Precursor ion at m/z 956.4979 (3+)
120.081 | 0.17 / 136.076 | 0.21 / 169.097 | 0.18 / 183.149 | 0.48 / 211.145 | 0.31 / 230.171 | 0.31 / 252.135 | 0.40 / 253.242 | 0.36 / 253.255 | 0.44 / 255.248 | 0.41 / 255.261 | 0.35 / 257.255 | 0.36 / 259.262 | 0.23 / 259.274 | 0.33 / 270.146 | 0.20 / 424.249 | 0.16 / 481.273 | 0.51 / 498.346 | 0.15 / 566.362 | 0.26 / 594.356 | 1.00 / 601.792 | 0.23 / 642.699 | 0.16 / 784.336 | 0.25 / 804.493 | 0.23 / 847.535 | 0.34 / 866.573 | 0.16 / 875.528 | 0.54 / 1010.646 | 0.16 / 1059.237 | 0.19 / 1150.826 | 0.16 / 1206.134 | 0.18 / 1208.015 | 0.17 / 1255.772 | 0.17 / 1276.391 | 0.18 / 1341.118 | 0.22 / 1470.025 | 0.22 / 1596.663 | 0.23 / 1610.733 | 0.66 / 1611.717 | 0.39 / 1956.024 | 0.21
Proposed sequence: [+229.1629]-GHGLPLAPATIPIELMNEYSMNNR (probable)
Molecular formula: C123[13C]4H204N33[15N]O37S2
Matched intensity: 43%
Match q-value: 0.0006
Source protein: Saposin (MGAL_10B053770, A0A8B6CI62)
Protein positions: 860-883
Measured neutral mass: 2866.472 Da
Ions assigned: 136.076 is imm(Y), 230.171 is tag ion, 252.135 is internal PAT-H2O, 270.146 is internal PAT, 424.249 is b2, 481.273 is b3, 566.362 is a4, 594.356 is b4, 784.336 is y6, 804.493 is b6, 847.535 is a7, 875.528 is b7, 1610.733 is y13

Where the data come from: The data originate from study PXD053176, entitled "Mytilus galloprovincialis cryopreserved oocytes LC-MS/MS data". Origin (species): Mytilus galloprovincialis. Conditions of this sample: material: oocytes; multiplexed conditions: seawater control, DMSO 1.5 M, ethylene glycol 1.5 M, each cryoprotectant with flash freezing or monitored slow freezing; fraction: 6. Proteolysis was carried out with trypsin. Mass spectrometer: LTQ Orbitrap Elite.